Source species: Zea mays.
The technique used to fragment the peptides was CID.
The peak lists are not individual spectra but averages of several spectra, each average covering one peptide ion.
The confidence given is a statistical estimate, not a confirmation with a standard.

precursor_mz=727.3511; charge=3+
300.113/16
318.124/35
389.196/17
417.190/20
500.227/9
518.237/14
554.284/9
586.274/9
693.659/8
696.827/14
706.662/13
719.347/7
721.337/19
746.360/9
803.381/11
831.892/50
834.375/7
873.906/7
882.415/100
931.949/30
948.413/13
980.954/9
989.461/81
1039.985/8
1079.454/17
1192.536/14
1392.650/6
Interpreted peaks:
719.347  y6
834.375  y7 +D
948.413  y8 +N
1079.454  y9 +M
1192.536  y10 +I
1392.650  y12 +TV
696.827  y12++
746.360  y13++ +V
803.381  y14++ +N
831.892  y15++ +G
882.415  y16++ +T
931.949  y17++ +V
989.461  y18++ +D
1039.985  y19++ +T
693.659  y19+++
318.124  b3 +TTD
417.190  b4 +V
518.237  b5 +T
873.906  y16-NH3++
980.954  y18-NH3++
300.113  b3-H2O
500.227  b5-H2O
389.196  a4
721.337  parent-H2O+++
Likeliest peptide: TTDVTGNVTVIMNDKDEEAK (very strong)
Modifications: none; Chemical formula: C89H150N24O37S; Calculated monoisotopic mass: 2179.0314 Da; Matched intensity: 94%; Cleavages seen: 13 of 19